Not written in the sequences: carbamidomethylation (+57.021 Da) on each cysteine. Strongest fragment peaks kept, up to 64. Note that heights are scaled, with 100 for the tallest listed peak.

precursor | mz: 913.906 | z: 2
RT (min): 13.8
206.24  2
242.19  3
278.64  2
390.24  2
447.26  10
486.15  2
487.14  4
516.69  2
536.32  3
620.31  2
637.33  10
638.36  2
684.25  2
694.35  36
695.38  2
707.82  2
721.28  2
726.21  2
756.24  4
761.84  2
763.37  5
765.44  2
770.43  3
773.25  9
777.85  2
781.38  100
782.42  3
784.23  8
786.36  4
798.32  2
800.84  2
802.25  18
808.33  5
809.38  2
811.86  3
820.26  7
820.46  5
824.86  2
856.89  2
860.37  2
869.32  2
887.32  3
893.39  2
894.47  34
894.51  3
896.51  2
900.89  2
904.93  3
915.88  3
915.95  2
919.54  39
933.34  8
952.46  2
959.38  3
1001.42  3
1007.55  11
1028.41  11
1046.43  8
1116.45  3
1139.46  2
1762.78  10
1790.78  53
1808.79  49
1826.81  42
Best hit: no reliable match

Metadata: The specimen is from Homo sapiens. Cleavage enzyme: trypsin. Peptides were fragmented with CID and the spectra were recorded on timsTOF Pro.